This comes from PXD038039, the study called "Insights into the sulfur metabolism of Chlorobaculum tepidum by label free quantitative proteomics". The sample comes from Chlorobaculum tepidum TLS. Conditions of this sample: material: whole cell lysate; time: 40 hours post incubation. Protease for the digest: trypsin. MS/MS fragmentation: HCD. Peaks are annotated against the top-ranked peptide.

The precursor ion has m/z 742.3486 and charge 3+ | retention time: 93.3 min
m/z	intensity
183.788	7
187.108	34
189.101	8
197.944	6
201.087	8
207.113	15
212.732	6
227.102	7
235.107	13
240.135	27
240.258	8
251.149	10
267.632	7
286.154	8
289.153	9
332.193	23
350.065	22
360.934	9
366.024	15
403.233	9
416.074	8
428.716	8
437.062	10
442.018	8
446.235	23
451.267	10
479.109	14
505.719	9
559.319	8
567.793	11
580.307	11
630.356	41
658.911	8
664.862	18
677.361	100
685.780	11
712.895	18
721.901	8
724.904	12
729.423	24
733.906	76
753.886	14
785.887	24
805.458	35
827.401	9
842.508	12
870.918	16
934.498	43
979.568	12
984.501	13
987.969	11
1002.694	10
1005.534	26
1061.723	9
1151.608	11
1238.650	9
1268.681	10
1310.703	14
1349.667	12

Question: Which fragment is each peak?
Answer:
ion	m/z
y6+	630.356
b2+	187.108
y15++	785.887
y7+	729.423
y3+	332.193
y4+	446.235
y15-CH4SO++	753.886
y8+	842.508
y9+	979.568
y11+	1151.608
y11-NH3++	567.793
y12+	1238.650
y5+	559.319

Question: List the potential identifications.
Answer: SVFSSM[+15.9949]GM[+15.9949]QSGDHLVAINGQK
Confidence in the match: 0.99

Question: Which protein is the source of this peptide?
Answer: Zinc metalloprotease (CT0124, Q8KG44), residues 146 to 166.

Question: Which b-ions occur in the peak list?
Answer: b2.

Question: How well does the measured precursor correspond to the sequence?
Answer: The calculated m/z is 742.3490, so the error is -0.6 ppm.

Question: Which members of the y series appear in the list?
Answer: y3, y4, y5, y6, y7, y8, y9, y11, y12 and y15.